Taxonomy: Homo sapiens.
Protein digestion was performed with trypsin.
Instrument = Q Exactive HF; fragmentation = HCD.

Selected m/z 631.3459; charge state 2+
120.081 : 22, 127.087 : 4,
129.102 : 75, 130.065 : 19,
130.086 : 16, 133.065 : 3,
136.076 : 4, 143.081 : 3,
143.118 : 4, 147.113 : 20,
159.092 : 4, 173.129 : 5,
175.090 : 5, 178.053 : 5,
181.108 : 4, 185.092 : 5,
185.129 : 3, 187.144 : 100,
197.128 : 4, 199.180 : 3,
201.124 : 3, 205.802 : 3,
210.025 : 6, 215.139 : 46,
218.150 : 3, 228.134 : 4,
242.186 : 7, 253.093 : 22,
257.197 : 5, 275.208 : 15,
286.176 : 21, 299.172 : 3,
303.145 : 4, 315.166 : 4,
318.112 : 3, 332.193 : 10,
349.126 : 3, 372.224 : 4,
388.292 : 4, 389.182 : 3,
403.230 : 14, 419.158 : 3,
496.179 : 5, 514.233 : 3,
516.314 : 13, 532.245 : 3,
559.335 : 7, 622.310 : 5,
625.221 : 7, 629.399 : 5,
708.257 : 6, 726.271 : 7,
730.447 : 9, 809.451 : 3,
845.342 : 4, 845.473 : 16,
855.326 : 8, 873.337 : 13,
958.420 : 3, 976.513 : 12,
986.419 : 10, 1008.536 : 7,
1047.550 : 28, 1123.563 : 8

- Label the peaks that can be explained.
  - y1-H2O, 129.102
- y1-NH3, 130.086
- y1, 147.113
- int. LA, 185.129
- a2, 187.144
- b2-H2O, 197.128
- y2-NH3, 201.124
- b2, 215.139
- y2, 218.150
- b3, 286.176
- int. LAN, 299.172
- y3-NH3, 315.166
- int. AMD, 318.112
- y3, 332.193
- y4, 403.230
- int. AMDT, 419.158
- b5-H2O, 514.233
- y5, 516.314
- b5, 532.245
- y6, 629.399
- y7, 730.447
- y8, 845.473
- y9, 976.513
- y10, 1047.550

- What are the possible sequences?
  {"TLAMDTILANAK": "firm"}

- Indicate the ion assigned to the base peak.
  m/z 187.144 is due to a2, that is, the first 2 residues (TL), charge 1+, minus CO.

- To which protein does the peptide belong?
  Glucosamine-6-phosphate deaminase 2 (GNPDA2, Q8TDQ7), residues 161 to 172.